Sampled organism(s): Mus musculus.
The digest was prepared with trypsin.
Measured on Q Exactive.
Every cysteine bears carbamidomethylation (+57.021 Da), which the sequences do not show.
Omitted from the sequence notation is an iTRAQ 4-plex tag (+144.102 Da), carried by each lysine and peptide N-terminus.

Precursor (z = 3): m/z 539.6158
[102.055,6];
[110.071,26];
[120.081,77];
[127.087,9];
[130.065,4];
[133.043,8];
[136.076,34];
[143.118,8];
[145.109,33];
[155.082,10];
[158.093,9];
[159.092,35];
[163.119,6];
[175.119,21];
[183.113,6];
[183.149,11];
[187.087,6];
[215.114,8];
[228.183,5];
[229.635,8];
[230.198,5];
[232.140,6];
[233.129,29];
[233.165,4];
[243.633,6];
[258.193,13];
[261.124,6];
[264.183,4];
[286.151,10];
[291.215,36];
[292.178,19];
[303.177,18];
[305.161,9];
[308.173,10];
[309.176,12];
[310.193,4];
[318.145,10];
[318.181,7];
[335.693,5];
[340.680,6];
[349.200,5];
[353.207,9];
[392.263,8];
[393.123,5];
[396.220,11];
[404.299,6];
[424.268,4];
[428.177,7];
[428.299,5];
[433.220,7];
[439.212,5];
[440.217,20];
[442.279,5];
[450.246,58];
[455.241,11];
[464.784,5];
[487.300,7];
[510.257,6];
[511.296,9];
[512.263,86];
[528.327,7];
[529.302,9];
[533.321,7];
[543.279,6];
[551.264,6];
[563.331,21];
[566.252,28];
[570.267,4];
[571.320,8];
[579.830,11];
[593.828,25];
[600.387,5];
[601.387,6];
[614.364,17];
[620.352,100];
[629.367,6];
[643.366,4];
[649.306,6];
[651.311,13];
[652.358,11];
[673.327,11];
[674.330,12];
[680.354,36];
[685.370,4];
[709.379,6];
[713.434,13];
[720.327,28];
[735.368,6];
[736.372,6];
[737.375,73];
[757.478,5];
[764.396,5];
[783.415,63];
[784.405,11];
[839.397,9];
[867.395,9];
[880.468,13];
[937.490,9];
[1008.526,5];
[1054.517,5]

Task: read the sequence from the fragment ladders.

The precursor sits at m/z 539.6158 with charge 3+, so the neutral mass is 1615.826 Da.

y series, C-terminal residue first, counted from water plus a proton (19.018):
y1 175.119: +156.101 = R
y2 232.140: +57.021 = G
y3 303.177: +71.037 = A
y4 450.246: +147.069 = F
y5 563.331: +113.085 = L/I
y6 620.352: +57.021 = G
y7 783.415: +163.063 = Y
y8 880.468: +97.053 = P
y9 937.490: +57.022 = G
y10 1008.526: +71.036 = A
The whole peptide (MH+) lies 608.31 above the last y ion, matching a stretch that the mass alone does not identify

b ladder, starting at 1.007 for a proton, read from the N-terminus:
b1 292.178: +291.171 = F with the terminal +144.10
b2 455.241: +163.063 = Y
b3 512.263: +57.022 = G
b5 680.354: +168.091 = a gap that could be A + P
b6 737.375: +57.021 = G
b 1054.517: +317.142 = a stretch that the mass alone does not identify

The complement of y 1008.526 lies 97.05 from b 512.263: P

Result: FYGPAGPYGIFAGR, 1615.827 Da (calculated). These steps cannot tell L from I.

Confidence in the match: 99%
Identified fragments: y6 (620.352), b3 (512.263), imm F (120.081), b6 (737.375), y7 (783.415), y4 (450.246), b5 (680.354), imm Y (136.076), intact tag (145.109), internal-PY-28 (233.129), y5 (563.331), y1 (175.119), b1 (292.178), y3 (303.177), y8 (880.468), b2 (455.241), a5 (652.358), internal-YGP (318.145), internal-GP (155.082), y3-17 (286.151), y1-17 (158.093), y9 (937.490), internal-GP-28 (127.087), y2-17 (215.114), y4-17 (433.220), internal-GIF (318.181), y2 (232.140), a6 (709.379), internal-PY (261.124), y10 (1008.526), b9 (1054.517), a1 (264.183)